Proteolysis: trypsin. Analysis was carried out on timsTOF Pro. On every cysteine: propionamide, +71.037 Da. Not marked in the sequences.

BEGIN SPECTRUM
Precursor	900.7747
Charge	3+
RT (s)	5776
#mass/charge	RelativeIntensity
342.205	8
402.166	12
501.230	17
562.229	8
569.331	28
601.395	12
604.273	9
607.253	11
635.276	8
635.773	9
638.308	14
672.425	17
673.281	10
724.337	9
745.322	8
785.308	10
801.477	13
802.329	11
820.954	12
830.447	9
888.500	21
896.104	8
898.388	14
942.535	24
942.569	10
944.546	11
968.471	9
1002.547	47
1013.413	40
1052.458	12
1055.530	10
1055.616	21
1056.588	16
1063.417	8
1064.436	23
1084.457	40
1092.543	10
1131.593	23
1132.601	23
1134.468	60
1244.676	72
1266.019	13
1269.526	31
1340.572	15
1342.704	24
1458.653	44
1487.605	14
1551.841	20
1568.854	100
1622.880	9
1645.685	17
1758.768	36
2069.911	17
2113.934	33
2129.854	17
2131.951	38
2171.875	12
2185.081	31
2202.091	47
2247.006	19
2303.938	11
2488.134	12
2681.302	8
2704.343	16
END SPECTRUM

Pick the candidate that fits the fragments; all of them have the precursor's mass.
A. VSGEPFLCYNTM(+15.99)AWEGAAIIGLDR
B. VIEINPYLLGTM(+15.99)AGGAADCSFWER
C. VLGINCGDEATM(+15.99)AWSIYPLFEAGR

Best fit: B
The counts of b and y ions that match are 0 for A, 16 for B and 1 for C.

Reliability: firm
Peaks accounted for: 724.34 y5+, 898.39 y6+, 1013.41 y7+, 1084.46 y8+, 1269.53 y11+, 635.28 y11++, 1340.57 y12+, 1487.61 y13+, 1645.69 y15+, 1758.77 y16+, 2131.95 y19+, 2488.13 y22+, 342.21 b3+, 569.33 b5+, 942.54 b8+, 1055.62 b9+, 2113.93 y19-H2O+, 1342.70 b12-H2O+, 635.77 y11++ isotope